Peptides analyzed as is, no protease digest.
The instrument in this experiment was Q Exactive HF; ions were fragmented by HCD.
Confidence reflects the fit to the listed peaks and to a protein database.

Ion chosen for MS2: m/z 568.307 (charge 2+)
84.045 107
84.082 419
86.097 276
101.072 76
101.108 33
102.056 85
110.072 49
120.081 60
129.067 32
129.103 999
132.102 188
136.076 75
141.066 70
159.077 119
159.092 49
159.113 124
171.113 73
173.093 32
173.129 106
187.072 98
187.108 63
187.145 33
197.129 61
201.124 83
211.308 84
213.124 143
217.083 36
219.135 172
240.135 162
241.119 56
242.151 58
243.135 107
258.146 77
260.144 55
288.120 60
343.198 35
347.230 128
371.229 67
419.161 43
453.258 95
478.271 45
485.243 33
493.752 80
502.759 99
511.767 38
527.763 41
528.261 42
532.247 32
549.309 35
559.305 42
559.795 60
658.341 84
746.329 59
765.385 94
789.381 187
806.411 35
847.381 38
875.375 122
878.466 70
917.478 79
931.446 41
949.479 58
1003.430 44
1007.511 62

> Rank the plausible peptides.
- KEISEAMKSL | almost certain, 99%

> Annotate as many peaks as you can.
E-H2O immonium (84.045), K-NH3 immonium (84.082), L/I immonium (86.097), a1 (101.108), E immonium (102.056), y1 (132.102), y2-H2O (201.124), y2 (219.135), b2-H2O (240.135), b2-NH3 (241.119), b2 (258.146), int(SEA) (288.120), y3 (347.230), b3 (371.229), int(SEAM) (419.161), y4 (478.271), b9-H2O++ (493.752), b9++ (502.759), y5 (549.309), p-H2O++ (559.305), p-NH3++ (559.795), b6 (658.341), y7 (765.385), b7 (789.381), y8 (878.466), b8 (917.478), y9 (1007.511)

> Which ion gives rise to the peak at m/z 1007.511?
Ion y9 is the peak at m/z 1007.511: the last 9 residues (EISEAMKSL), charge 1+.

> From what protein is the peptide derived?
Kinetochore-associated protein NSL1 homolog (NSL1, Q96IY1), residues 182 to 191.

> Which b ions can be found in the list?
b2, b3, b6, b7, b8 and b9.

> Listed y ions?
y1, y2, y3, y4, y5, y7, y8 and y9.